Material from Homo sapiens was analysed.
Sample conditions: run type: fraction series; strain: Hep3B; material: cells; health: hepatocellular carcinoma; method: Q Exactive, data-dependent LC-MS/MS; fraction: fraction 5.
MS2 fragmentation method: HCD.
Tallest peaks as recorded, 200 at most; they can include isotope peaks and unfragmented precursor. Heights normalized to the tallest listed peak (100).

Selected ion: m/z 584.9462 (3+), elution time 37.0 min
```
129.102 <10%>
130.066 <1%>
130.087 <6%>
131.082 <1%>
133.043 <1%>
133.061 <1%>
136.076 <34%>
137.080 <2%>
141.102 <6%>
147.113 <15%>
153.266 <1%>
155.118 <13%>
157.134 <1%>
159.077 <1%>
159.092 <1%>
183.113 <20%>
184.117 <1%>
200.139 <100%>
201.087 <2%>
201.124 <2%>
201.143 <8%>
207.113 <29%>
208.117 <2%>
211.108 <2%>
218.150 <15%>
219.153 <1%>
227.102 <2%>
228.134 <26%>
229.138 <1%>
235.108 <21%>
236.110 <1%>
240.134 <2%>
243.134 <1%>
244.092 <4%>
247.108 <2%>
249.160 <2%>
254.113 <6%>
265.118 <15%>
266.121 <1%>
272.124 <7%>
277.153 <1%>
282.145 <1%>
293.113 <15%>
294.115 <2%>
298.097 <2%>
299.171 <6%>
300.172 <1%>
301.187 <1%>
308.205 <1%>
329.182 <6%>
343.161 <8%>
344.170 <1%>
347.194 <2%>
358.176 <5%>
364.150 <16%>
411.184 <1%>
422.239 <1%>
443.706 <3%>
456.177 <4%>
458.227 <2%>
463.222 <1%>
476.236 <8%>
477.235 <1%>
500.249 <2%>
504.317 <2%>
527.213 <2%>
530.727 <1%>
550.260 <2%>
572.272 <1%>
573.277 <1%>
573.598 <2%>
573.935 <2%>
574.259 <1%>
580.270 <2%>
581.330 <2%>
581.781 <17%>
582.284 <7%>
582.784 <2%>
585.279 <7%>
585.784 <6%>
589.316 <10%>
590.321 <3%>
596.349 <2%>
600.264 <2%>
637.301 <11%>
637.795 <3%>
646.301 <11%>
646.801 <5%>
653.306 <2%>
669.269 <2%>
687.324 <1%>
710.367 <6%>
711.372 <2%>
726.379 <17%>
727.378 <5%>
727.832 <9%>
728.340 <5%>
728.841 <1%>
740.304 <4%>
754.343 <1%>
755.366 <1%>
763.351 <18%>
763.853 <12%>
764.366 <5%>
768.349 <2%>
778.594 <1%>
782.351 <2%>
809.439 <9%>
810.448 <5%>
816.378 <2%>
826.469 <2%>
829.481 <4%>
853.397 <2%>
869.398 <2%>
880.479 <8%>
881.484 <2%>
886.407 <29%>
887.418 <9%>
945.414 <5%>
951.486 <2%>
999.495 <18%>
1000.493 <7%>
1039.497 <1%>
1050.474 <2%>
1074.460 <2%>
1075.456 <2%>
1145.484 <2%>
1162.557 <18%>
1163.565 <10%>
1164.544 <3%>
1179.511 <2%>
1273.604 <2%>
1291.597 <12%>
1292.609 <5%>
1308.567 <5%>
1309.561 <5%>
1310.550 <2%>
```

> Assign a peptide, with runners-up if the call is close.
1) NIAYEYLC[+57.0215]HLEEAK - 99%

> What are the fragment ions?
a2 = 200.139; imm Y = 136.076; int. AY-CO = 207.113; y7 = 886.407; b2 = 228.134; int. AY = 235.108; y12++ = 763.351; y9 = 1162.557; y8 = 999.495; y9++ = 581.781; y6 = 726.379; int. AYE = 364.150; y2 = 218.150; int. YE = 293.113; y1 = 147.113; int. YE-CO = 265.118; y10 = 1291.597; y12++ 13C = 763.853; y10-H2O++ = 637.301; y10++ = 646.301; y9 13C = 1163.565; y5 = 589.316; y1-H2O = 129.102; y11++ = 727.832; y7 13C = 887.418; a2 13C = 201.143; y4 = 476.236; y9++ 13C = 582.284; y8 13C = 1000.493; b3 = 299.171; y1-NH3 = 130.087; y3-H2O = 329.182; y11++ 13C = 728.340; y6 13C = 727.378; y10 13C = 1292.609; y10++ 13C = 646.801; int. YEY = 456.177; y10-NH3++ = 637.795; y5 13C = 590.321; y7++ = 443.706; int. YL-CO = 249.160; y2-NH3 = 201.124; y3 = 347.194; int. AYEY = 527.213; y8++ = 500.249; int. C[+57.0215]H = 298.097; int. YE 13C = 294.115; y4-H2O = 458.227; b12++ = 768.349; y9++ 13C2 = 582.784; int. AY-CO 13C = 208.117; b2-NH3 = 211.108; int. EA = 201.087; imm Y 13C = 137.080; int. IAYE = 477.235; y11++ 13C2 = 728.841; int. YL = 277.153; b6 = 754.343; b3-NH3 = 282.145; int. AY 13C = 236.110; y2 13C = 219.153; b2 13C = 229.138; int. LE = 243.134; b3 13C = 300.172; int. YE-CO 13C = 266.121; imm C(cam) = 133.043